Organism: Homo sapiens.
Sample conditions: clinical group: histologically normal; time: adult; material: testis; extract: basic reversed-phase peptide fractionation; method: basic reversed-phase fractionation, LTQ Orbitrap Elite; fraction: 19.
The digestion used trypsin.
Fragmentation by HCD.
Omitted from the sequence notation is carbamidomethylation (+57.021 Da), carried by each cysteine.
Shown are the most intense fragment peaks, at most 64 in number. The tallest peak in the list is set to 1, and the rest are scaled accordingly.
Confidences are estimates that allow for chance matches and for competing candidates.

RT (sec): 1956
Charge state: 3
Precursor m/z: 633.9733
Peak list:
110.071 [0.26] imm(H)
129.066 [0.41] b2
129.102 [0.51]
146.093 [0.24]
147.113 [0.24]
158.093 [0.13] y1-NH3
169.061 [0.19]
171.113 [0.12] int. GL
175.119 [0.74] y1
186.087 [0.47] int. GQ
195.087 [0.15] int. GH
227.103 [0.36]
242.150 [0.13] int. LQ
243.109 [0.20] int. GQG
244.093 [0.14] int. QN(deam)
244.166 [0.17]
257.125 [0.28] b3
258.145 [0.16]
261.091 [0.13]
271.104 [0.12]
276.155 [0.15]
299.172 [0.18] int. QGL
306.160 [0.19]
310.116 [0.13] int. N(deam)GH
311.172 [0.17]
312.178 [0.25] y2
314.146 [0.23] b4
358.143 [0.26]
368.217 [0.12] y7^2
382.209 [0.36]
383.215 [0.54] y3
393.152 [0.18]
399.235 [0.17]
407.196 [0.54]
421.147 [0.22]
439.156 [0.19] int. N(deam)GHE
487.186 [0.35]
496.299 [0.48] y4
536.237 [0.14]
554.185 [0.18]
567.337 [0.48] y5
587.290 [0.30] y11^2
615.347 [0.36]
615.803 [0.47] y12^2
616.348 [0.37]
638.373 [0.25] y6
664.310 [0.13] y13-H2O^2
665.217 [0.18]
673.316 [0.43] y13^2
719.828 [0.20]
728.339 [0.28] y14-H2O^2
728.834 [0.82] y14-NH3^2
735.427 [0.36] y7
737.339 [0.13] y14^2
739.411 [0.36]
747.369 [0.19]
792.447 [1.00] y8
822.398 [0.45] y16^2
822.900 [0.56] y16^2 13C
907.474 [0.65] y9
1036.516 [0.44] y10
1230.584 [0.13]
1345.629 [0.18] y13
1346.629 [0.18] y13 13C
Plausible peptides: {"AGQGLQN(deam)GHEDGPAALAHR": "99%"}
Mods: deamidation on N7
Formula: C78H122N28O28
Calculated mass: 1898.8983 Da
Error: -0.1 ppm
Intensity explained: 64%
Organism: Homo sapiens
Observed mass: 1898.898 Da
Residues the ladder does not order: A1-G2